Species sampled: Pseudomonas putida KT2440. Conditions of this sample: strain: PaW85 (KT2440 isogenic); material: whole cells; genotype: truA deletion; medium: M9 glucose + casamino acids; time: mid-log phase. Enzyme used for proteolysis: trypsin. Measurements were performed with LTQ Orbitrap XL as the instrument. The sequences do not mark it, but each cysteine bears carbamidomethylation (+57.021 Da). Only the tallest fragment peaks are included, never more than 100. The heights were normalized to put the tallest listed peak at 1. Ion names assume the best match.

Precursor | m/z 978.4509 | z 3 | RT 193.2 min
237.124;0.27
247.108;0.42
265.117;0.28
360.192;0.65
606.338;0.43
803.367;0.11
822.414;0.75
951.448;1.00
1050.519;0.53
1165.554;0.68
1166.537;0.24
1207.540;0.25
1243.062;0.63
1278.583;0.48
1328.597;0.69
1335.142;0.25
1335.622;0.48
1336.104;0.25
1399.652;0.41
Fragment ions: [(606.338, "y(6)"), (822.414, "y(8) +SE"), (951.448, "y(9) +E"), (1050.519, "y(10) +V"), (1165.554, "y(11) +D"), (1328.597, "y(12) +Y"), (1399.652, "y(13) +A"), (1207.540, "y(21)^2"), (1243.062, "y(22)^2 +A"), (1278.583, "y(23)^2 +A"), (1335.142, "y(24)^2 +L"), (265.117, "b(2) +YT"), (803.367, "b(14)^2"), (247.108, "b(2)-18"), (360.192, "b(3)-18"), (237.124, "a(2)")]
Putative IDs:
- YTLAADMTHEICKAYDVESEGGVAFR (90%)
Modifications: only the fixed ones
Explained intensity: 89%
Backbone bonds with an ion: 11 of 25
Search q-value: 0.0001
Taxon: Pseudomonas putida
Measured neutral mass: 2932.331 Da